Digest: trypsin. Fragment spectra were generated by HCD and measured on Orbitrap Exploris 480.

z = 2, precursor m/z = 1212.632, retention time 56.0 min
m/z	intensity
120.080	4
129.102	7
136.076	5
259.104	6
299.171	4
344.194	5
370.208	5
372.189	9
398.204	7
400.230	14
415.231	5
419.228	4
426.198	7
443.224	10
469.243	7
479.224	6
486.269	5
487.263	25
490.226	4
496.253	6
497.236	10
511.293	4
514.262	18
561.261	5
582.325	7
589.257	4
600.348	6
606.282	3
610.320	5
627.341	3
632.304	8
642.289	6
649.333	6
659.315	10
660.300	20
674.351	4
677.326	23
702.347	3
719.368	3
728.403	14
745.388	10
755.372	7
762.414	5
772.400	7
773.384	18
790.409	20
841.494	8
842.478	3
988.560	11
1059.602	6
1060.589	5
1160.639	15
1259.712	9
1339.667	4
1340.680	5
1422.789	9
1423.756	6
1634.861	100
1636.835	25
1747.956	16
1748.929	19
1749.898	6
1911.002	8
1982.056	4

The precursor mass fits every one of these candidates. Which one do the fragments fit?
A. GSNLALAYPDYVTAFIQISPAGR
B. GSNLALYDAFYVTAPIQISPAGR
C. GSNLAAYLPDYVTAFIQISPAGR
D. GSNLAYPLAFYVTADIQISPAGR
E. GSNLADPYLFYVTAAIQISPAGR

Which one? C, GSNLAAYLPDYVTAFIQISPAGR. Ion matches (b and y): 17 for A, 10 for B, 20 for C, 10 for D and 9 for E.

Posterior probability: 99%
Marked peaks:
| m/z | ion |
|---|---|
| 1634.861 | y15 |
| 487.263 | y5 |
| 677.326 | b7 |
| 660.300 | b7-NH3 |
| 790.409 | b8 |
| 514.262 | b6 |
| 773.384 | b8-NH3 |
| 1747.956 | y16 |
| 1160.639 | y11 |
| 400.230 | y4 |
| 728.403 | y7 |
| 988.560 | y9 |
| 497.236 | b6-NH3 |
| 659.315 | b7-H2O |
| 443.224 | b5 |
| 372.189 | b4 |
| 1259.712 | y12 |
| 1422.789 | y13 |
| 1911.002 | y17 |
| 841.494 | y8 |
| 426.198 | b5-NH3 |
| 772.400 | b8-H2O |
| 1059.602 | y10 |
| 496.253 | b6-H2O |
| 259.104 | b3 |
| 649.333 | a7 |
| 600.348 | y6 |
| 344.194 | a4 |
| 762.414 | a8 |
| 136.076 | Y immonium |
| 486.269 | a6 |
| 370.208 | internal NLAA |
| 415.231 | a5 |
| 1982.056 | y18 |
| 419.228 | internal LAAY |
| 299.171 | internal NLA |
| 120.080 | F immonium |